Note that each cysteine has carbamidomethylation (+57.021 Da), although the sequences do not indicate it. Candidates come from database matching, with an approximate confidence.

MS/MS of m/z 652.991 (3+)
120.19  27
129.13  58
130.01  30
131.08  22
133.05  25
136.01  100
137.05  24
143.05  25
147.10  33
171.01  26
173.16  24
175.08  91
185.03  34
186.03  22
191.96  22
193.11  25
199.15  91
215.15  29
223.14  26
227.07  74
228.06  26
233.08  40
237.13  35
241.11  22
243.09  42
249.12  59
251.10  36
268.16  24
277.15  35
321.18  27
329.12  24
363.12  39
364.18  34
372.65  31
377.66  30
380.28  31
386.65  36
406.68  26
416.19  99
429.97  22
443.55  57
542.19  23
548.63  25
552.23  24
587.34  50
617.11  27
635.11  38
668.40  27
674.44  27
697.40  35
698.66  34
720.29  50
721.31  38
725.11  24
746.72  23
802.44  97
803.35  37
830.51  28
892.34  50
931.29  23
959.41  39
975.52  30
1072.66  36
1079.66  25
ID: CCGKEHLIENEVSILR
Est. probability: 0.99
Modifications: only the fixed ones
Formula: C81H137N25O27S2
Bond coverage: 8 of 15
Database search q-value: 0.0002
Precursor neutral mass: 1955.951 Da
Residues whose order the peaks leave open: G3-E5, N10-E11, V12-L15
Identified fragments:
175.08  y1
587.34  y5
892.34  b15^2
959.41  y8
635.11  b5
1072.66  y9
386.65  b6^2
830.51  y7
321.18  b2
617.11  b5-H2O
133.05  a1

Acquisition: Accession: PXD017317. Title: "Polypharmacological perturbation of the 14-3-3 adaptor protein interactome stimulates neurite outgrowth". The origin of the sample is Rattus norvegicus. Conditions of this sample: material: cortical neuron lysate; time: 7 days in vitro; extract: GST-14-3-3 epsilon pull-down. Protein cleavage by trypsin. Spectra from Orbitrap Fusion. Expect fragment mass errors of up to 0.5 m/z.